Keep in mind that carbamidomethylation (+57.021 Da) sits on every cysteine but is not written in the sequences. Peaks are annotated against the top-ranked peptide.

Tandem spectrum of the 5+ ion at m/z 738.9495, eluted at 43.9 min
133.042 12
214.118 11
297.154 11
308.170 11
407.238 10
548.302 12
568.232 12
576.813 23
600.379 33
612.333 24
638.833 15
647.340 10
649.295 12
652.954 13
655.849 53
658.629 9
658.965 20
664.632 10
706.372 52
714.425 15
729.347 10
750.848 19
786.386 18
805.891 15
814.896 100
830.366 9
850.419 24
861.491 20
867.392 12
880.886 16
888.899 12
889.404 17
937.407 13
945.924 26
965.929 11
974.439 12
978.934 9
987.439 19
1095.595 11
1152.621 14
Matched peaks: 814.896 (y15 2+), 655.849 (y12 2+), 706.372 (y13 2+), 600.379 (y5), 945.924 (b17 2+), 612.333 (y11 2+), 850.419 (y16 2+), 576.813 (y10 2+), 861.491 (y7), 987.439 (b18-H2O 2+), 786.386 (y14 2+), 889.404 (b16 2+ isotope), 714.425 (y6), 805.891 (y15-H2O 2+), 1152.621 (y10), 937.407 (b17-NH3 2+), 888.899 (b16 2+), 133.042 (imm C(cam)), 548.302 (y9 2+), 308.170 (int(GLH)), 214.118 (b2), 1095.595 (y9), 297.154 (b3-H2O), 647.340 (y12-NH3 2+), 664.632 (b18 3+), 729.347 (b13 2+)
Putative IDs:
  [Carbamyl]-GLTEGLHGFHVHEFGDNTAGCTSAGPHFNPLSRK, fairly confident, 90%
Modifications: carbamylation on the N-terminus; Calculated mass: 3689.7182 Da; Precursor error: -1.9 ppm; Matched intensity: 76%; Protein's organism: Homo sapiens; Neutral mass: 3689.711 Da; Residues the ladder does not order: G1-L2, T3-E13, F14-D16, P26-H27, P30-K34

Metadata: The analysed material came from Homo sapiens. Sample conditions: clinical group: histologically normal; time: fetal; material: testis; extract: basic reversed-phase peptide fractionation; method: basic reversed-phase fractionation, LTQ Orbitrap Elite; fraction: 24. Proteins were proteolysed with trypsin. The spectra were recorded with HCD fragmentation.